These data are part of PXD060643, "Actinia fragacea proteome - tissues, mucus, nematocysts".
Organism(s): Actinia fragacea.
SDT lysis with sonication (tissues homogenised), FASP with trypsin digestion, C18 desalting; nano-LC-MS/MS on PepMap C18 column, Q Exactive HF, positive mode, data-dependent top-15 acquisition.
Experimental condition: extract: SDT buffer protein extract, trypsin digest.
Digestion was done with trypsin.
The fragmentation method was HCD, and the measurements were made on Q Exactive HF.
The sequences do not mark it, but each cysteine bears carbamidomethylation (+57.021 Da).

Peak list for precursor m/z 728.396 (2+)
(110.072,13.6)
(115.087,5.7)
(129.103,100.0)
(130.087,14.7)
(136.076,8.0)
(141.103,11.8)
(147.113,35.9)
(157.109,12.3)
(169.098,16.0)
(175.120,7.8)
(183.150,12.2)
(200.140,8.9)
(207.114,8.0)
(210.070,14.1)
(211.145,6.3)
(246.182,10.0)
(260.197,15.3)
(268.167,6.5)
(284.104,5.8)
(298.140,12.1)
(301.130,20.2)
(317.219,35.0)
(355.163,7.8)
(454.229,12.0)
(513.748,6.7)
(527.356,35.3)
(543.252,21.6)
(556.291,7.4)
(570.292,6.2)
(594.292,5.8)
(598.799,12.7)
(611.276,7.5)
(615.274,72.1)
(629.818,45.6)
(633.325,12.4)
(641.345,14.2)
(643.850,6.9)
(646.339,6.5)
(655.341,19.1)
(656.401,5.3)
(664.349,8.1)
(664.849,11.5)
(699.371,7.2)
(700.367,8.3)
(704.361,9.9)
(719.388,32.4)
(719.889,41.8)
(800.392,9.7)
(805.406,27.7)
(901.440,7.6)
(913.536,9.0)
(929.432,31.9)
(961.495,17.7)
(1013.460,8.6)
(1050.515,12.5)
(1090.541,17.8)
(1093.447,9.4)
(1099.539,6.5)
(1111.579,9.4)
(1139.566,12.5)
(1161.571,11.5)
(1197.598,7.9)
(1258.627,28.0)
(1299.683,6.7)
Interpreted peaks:
ion	m/z
y1-H2O	129.103
y1-NH3	130.087
y1	147.113
y2	260.197
int(PIG)	268.167
y3	317.219
b9++	513.748
y5	527.356
b5	543.252
b10++	570.292
b11++	598.799
y12-H2O++	641.345
b12-H2O++	646.339
b12++	655.341
y6	656.401
prec-H2O++	719.388
prec-NH3++	719.889
b7	800.392
a8	901.440
y8	913.536
b8	929.432
a10	1111.579
b10	1139.566
y12	1299.683
Possible peptides:
- RPSSDKEEPIGLK 99%
Modifications: none | Elemental formula: C62H106N18O22 | Bonds covered: 8 of 12 | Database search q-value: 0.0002 | Observed mass: 1454.777 Da | Stretches of unproven order: P2-D5, K6-E7